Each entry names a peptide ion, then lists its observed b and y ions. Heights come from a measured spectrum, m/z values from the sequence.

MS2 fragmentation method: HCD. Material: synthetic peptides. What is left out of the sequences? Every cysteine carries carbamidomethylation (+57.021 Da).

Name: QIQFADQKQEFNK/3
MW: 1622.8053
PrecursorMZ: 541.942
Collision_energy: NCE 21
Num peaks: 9
242.150 11 b2
461.243 30 y7²⁺
518.757 30 y8²⁺
537.267 4 y4
554.275 56 y9²⁺
627.809 100 y10²⁺
665.325 7 y5
691.839 59 y11²⁺
748.381 4 y12²⁺

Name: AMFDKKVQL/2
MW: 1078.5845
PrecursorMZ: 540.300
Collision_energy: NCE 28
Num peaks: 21
132.102 5 y1
203.085 49 b2
260.160 11 y2
308.213 2 y5²⁺
350.153 5 b3
359.229 3 y3
365.727 2 y6²⁺
410.723 2 b7²⁺
439.261 100 y7²⁺
465.180 7 b4
474.752 18 b8²⁺
487.324 12 y4
504.781 47 y8²⁺
593.275 3 b5
615.419 22 y5
721.370 9 b6
730.446 33 y6
820.439 17 b7
877.514 67 y7
948.497 3 b8
1008.555 3 y8

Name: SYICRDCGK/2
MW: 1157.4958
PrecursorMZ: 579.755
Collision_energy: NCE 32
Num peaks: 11
147.113 52 y1
204.134 24 y2
251.103 52 b2
364.165 33 y3
454.707 53 y7²⁺
479.192 10 y4
536.239 25 y8²⁺
635.293 14 y5
795.324 100 y6
908.408 82 y7
1012.398 16 b8

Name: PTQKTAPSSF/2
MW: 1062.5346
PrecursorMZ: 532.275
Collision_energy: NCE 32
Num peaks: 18
166.086 100 y1
199.108 32 b2
253.118 70 y2
327.166 16 b3
340.150 4 y3
406.219 9 b8²⁺
437.203 75 y4
449.735 15 b9²⁺
455.261 31 b4
508.240 15 y5
556.309 15 b5
627.346 52 b6
724.399 6 b7
737.383 26 y7
811.431 21 b8
865.441 34 y8
898.463 20 b9
966.489 65 y9

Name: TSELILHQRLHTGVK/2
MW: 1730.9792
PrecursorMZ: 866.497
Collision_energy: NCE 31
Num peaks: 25
189.087 11 b2
303.203 18 y3
318.130 47 b3
404.250 39 y4
431.214 59 b4
538.310 10 y9²⁺
541.309 13 y5
544.298 22 b5
594.852 22 y10²⁺
651.394 15 y11²⁺
664.875 12 b11²⁺
707.936 19 y12²⁺
743.910 40 b13²⁺
772.457 10 y13²⁺
793.444 100 b14²⁺
794.441 16 b7
810.494 17 y7
922.499 11 b8
938.553 34 y8
1075.612 73 y9
1078.600 11 b9
1188.696 69 y10
1191.684 18 b10
1301.780 17 y11
1328.743 18 b11